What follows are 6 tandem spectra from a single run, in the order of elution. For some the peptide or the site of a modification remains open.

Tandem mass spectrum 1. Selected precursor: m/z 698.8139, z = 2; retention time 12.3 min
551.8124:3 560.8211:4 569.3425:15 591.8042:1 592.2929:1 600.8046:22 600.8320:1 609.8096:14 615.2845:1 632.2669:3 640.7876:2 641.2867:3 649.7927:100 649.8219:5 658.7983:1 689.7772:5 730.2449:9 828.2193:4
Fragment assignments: none made
Ranked matches:
  SRSHS[Phospho]PMSNRR via the M+2 peak (prob. 0.30)
  SRSHSPMS[Phospho]NRR via the M+2 peak (prob. 0.10)
  S[Phospho]RSHSPMSNRR via the M+2 peak (prob. 0.05)
  SRS[Phospho]HSPMSNRR via the M+2 peak (prob. 0.05)

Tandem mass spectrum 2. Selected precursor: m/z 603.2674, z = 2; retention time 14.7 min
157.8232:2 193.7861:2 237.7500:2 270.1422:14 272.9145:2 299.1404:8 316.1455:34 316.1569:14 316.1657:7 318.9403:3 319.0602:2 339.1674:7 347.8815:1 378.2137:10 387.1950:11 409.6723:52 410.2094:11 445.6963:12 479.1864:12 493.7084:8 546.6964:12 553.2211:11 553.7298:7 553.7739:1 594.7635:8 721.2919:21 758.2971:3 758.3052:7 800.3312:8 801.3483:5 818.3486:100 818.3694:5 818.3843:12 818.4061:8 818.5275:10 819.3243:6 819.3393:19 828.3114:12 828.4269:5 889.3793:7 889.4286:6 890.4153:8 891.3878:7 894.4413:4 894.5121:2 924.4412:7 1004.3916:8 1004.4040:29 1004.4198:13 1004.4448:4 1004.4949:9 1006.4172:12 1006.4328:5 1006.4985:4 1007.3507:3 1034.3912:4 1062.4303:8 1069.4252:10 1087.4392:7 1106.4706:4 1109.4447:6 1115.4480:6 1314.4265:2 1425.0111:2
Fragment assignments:
ion	m/z
int APT	270.1422
b3	316.1455
b4	387.1950
y6++	409.6723
y8-H2O++	493.7084
y9++	553.2211
parent-H3PO4++	553.7739
y5	721.2919
y6-H2O	800.3312
y6	818.3486
b7	828.3114
y7	889.3793
y8	1004.4040
y9-H2O	1087.4392
Ranked matches:
  VTDAPTY[Phospho]TTR via the M+1 peak (prob. 0.50)

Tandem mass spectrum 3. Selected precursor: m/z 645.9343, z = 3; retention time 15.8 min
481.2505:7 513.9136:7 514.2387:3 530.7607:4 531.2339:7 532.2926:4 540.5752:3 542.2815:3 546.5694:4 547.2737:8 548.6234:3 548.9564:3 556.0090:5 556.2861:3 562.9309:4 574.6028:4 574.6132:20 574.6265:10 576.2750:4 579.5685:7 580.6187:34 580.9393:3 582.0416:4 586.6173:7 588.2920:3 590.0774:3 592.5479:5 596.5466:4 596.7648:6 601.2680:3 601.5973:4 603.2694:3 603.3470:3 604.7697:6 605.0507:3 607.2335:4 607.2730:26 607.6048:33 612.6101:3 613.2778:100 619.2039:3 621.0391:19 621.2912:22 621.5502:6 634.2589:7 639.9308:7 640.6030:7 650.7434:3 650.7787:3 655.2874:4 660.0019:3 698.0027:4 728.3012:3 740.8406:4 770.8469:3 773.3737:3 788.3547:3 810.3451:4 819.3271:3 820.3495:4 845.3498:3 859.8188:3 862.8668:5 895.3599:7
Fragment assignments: none made
Ranked matches: unassigned

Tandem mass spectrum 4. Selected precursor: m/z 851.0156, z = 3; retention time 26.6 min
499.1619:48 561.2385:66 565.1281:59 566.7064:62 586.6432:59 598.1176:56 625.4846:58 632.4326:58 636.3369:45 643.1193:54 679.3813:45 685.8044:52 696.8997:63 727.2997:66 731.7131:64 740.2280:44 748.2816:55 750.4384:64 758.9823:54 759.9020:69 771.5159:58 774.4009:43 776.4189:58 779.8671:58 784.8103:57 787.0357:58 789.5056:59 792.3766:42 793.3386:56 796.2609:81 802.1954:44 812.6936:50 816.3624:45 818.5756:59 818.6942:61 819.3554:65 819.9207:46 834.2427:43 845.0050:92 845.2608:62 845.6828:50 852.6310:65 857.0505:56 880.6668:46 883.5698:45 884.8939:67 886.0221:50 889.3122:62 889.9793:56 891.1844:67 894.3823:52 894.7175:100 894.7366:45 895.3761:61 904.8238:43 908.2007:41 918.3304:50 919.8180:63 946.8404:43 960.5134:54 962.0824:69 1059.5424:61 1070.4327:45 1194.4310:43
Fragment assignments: none made
Ranked matches: no peptide assigned

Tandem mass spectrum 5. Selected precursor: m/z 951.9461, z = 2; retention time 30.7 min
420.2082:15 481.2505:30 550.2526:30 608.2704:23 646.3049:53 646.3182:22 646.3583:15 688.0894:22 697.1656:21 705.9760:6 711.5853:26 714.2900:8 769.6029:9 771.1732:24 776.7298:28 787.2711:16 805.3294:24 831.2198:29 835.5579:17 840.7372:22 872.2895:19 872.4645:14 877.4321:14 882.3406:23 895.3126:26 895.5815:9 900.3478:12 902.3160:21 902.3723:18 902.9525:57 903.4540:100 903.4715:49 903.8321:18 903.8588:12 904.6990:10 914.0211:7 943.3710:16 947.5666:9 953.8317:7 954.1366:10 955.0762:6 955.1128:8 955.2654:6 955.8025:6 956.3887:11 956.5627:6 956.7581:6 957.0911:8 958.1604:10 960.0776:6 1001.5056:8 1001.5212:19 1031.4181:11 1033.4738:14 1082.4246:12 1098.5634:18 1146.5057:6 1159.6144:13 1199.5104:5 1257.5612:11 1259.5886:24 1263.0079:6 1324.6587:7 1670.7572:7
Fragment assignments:
ion	m/z
y4	420.2082
b5-H3PO4	481.2505
y6	646.3049
b7	805.3294
y8	872.4645
b8	902.3723
parent-H3PO4++	902.9525
parent-H3PO4++ iso1	903.4540
y9	1001.5212
b9	1031.4181
y10	1098.5634
b11-H3PO4	1159.6144
y12	1324.6587
Ranked matches:
  SRPAS[Phospho]PEPELLPEADSK (prob. 0.55)
  S[Phospho]RPASPEPELLPEADSK (prob. 0.30)

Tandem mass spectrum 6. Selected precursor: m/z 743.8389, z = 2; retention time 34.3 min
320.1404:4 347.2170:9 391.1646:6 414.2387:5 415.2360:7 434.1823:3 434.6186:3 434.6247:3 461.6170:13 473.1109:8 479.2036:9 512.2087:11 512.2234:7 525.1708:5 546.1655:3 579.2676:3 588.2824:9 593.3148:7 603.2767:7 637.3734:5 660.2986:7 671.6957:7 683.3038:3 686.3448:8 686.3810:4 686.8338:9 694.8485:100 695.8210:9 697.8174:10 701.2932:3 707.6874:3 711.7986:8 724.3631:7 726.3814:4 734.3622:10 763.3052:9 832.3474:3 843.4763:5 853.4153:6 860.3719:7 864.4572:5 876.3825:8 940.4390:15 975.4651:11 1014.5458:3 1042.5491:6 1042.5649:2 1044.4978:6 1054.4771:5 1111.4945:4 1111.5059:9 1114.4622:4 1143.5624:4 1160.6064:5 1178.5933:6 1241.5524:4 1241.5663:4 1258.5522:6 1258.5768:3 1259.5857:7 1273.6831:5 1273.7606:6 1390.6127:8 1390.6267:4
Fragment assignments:
ion	m/z
y4-H3PO4	414.2387
y4	512.2087
parent-H3PO4++	694.8485
y6	724.3631
b7	763.3052
y7	853.4153
b8	876.3825
y8	940.4390
b9	975.4651
b10-H3PO4	1044.4978
y9	1054.4771
y10	1111.5059
y11-H3PO4	1160.6064
y11-NH3	1241.5524
y11	1258.5768
Ranked matches:
  PMFGNSEIVS[Phospho]PTK (prob. 0.90)
  PMFGNSEIVSPT[Phospho]K (prob. 0.10)
Mass error: +3.9 ppm
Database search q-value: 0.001

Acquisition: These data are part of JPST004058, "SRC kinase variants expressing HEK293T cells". The sample is from Homo sapiens. Proteins were subjected to digestion with trypsin.